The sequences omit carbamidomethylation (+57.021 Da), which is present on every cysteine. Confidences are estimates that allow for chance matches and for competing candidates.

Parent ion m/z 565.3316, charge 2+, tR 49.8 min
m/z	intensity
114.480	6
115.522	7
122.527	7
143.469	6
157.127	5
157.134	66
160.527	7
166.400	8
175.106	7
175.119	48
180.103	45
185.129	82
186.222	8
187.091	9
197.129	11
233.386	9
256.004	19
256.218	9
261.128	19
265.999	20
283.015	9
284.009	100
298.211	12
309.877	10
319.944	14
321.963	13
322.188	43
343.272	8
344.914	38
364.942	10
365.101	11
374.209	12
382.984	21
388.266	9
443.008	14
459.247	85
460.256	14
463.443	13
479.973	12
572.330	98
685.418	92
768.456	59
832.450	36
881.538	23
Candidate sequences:
1) LALM[Oxidation]LLHFR (firm)
Elemental formula: C53H88N14O11S
Calculated mass: 1128.6478 Da
Backbone bonds with an ion: 7 of 8
Protein match: Cytochrome P450 4F12 (CYP4F12, Q9HCS2)
Organism: Homo sapiens
Neutral mass: 1128.649 Da
Order taken from the database: L1-A2
Ions assigned: 157.134: a2, 175.119: y1, 185.129: b2, 261.128: int(LM[Oxidation]), 298.211: b3, 322.188: y2, 374.209: int(LM[Oxidation]L), 459.247: y3, 572.330: y4, 685.418: y5, 768.456: y6-CH4SO, 832.450: y6, 881.538: y7-CH4SO

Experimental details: The sample is from Homo sapiens. Dissociation method: HCD.